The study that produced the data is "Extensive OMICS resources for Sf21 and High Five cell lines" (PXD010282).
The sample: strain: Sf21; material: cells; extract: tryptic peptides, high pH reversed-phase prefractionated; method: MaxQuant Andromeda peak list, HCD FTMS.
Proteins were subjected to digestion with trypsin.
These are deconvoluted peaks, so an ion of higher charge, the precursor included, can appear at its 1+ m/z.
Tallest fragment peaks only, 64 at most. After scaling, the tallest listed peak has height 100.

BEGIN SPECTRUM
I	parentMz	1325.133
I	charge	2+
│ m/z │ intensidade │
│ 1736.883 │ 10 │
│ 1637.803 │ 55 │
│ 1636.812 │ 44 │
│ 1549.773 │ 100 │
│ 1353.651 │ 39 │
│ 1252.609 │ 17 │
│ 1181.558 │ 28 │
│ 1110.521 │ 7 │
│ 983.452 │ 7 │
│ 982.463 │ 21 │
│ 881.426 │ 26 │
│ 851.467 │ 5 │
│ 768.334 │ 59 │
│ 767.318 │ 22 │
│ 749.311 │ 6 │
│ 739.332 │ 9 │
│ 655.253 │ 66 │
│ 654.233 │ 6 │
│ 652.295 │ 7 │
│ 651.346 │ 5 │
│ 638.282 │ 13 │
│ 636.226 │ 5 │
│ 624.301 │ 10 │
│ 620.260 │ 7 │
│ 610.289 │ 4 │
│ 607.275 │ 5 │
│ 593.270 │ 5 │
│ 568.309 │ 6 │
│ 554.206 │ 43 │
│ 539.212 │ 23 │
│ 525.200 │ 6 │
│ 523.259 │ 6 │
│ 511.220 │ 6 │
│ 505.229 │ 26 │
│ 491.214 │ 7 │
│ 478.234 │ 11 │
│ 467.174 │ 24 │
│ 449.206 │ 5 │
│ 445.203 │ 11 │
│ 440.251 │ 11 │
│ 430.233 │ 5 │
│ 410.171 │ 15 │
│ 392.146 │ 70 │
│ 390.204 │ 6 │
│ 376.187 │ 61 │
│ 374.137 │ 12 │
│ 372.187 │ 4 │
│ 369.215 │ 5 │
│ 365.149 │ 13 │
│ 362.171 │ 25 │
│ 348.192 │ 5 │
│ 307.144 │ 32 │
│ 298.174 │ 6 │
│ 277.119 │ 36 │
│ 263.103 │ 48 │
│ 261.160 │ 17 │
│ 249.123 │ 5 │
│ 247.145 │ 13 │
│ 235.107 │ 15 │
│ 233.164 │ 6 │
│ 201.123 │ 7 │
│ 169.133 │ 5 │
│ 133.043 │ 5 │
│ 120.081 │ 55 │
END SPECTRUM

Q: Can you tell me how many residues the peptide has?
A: It has 23 residues.

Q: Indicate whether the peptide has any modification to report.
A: Yes. Reportable: carbamidomethylation on C21 and carbamidomethylation on C22.

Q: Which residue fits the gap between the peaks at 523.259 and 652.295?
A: A residue mass of 129.043, that of glutamate (E), matches the observed gap of 129.036.

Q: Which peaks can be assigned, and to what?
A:
| m/z | ion |
|---|---|
| 120.08 | immonium F |
| 133.04 | immonium C(cam) |
| 201.12 | internal-VT |
| 233.16 | internal-IF-CO |
| 235.11 | a2 |
| 247.15 | internal-FV |
| 249.12 | internal-FE-CO |
| 261.16 | internal-IF |
| 263.10 | b2 |
| 277.12 | internal-FE |
| 298.17 | internal-PVT |
| 307.14 | y2 |
| 348.19 | a3 |
| 362.17 | internal-DFV |
| 369.22 | internal-PVTA |
| 372.19 | internal-TAAQ |
| 374.14 | internal-FED-H2O |
| 376.19 | b3 |
| 390.20 | internal-IFE |
| 392.15 | internal-FED |
| 440.25 | internal-PVTAA |
| 449.21 | internal-DFVS |
| 467.17 | y3 |
| 491.21 | internal-EDFV |
| 505.23 | internal-DIFE |
| 523.26 | b4 |
| 539.21 | internal-FEDF |
| 554.21 | y4 |
| 568.31 | internal-PVTAAQ |
| 624.30 | a5 |
| 652.30 | b5 |
| 655.25 | y5 |
| 739.33 | a6 |
| 749.31 | b6-H2O |
| 767.32 | b6 |
| 768.33 | y6 |
| 881.43 | y7 |
| 982.46 | y8 |
| 1110.52 | y9 |
| 1181.56 | y10 |
| 1252.61 | y11 |
| 1353.65 | y12 |
| 1549.77 | y14 |
| 1636.81 | y15 |
| 1637.80 | y15 M+1 |

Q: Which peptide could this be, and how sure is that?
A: FDIFEDFVSPVTAAQTLLTSC(cam)C(cam)K
Confidence in the match: 99%

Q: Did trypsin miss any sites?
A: Zero.